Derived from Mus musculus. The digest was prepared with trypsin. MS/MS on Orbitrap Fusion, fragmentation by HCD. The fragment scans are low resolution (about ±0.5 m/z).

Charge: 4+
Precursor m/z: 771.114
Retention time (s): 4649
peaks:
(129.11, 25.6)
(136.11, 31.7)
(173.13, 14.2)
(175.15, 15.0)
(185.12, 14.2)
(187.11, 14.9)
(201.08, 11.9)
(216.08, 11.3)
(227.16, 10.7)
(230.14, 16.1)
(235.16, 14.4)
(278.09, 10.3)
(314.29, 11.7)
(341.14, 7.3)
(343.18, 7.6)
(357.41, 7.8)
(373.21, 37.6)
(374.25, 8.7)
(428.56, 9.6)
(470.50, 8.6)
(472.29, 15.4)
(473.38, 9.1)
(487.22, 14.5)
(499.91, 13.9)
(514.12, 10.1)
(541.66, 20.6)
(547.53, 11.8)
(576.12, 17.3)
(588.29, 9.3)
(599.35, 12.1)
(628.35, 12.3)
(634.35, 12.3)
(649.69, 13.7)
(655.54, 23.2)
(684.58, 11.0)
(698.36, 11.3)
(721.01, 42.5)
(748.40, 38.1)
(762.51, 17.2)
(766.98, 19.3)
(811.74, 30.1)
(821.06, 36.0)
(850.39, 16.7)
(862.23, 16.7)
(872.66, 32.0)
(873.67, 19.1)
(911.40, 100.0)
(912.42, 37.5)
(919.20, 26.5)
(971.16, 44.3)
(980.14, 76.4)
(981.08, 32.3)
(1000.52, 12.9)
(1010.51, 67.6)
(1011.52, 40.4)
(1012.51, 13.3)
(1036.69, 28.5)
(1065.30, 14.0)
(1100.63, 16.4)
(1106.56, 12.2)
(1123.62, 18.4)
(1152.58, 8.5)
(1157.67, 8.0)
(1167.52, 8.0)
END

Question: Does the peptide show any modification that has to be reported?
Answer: Negative.

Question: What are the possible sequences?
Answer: TKLEPEPHFDDMVTCSQIVYNFNPEK
Conf.: 0.99

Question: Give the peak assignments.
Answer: 129.11: y(1)-H2O | 136.11: Imm-Y | 187.11: y(3)^2+ | 230.14: b(2) | 343.18: b(3) | 373.21: y(3) | 374.25: y(3) iso1 | 472.29: b(4) | 487.22: y(4) | 634.35: y(5) | 655.54: b(11)^2+ | 698.36: b(6) | 721.01: b(12)^2+ | 748.40: y(6) | 821.06: b(14)^2+ | 872.66: b(15)^2+ | 911.40: y(7) | 912.42: y(7) iso1 | 971.16: b(17)-H2O^2+ | 980.14: b(17)^2+ | 1010.51: y(8) | 1011.52: y(8) iso1 | 1036.69: b(18)^2+ | 1106.56: y(9)-NH3 | 1123.62: y(9) | 1167.52: b(20)^2+

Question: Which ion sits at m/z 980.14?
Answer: What appears at m/z 980.14 is b(17)^2+, namely the first 17 residues (TKLEPEPHFDDMVTCSQ), charge 2+.

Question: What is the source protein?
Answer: Probable helicase senataxin (Setx, A2AKX3), residues 338 to 363.

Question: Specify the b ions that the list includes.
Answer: b2, b3, b4, b6, b11, b12, b14, b15, b17, b18 and b20.

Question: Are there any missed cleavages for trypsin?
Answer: Missed cleavage count: 1; located after K2.